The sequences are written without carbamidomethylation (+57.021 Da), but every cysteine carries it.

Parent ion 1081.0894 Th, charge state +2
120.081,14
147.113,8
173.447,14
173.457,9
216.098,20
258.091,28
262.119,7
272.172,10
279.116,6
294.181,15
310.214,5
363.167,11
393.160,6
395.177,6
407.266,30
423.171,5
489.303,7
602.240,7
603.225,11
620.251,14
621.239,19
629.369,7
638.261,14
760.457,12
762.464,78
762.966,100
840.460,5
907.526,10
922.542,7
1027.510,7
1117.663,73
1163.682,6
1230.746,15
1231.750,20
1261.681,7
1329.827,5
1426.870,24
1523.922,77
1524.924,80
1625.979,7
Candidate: GSMFNTPPVLPIFSALQTLK
Assignment confidence: 99%
Also possible: n/a
PTMs: none; Molecular formula: C101H161N23O27S; Monoisotopic mass: 2160.1653 Da; Mass error: -0.5 ppm; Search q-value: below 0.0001; Measured neutral mass: 2160.164 Da; Stretches of unproven order: G1-F4, N5-T6, P11-I12, S14-L16, Q17-L19
Fragment annotation: 762.966 y14++ 13C | 1524.924 y14 13C | 762.464 y14++ | 1523.922 y14 | 1117.663 y10 | 407.266 internal PPVL | 258.091 b3-H2O | 1426.870 y13 | 1231.750 y11 13C | 216.098 internal NT | 621.239 b6-NH3 | 1230.746 y11 | 294.181 internal PPV | 620.251 b6-H2O | 120.081 Imm-F | 638.261 b6 | 760.457 y7 | 363.167 internal FNT | 907.526 y8 | 147.113 y1 | 489.303 y4 | 629.369 internal PIFSAL | 262.119 internal FN | 393.160 internal MFN | 395.177 a4 | 279.116 internal MF | 423.171 b4 | 310.214 internal PVL | 1329.827 y12

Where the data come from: The proteins had been digested by trypsin. Tandem mass spectra were obtained on Orbitrap Fusion Lumos by means of HCD fragmentation.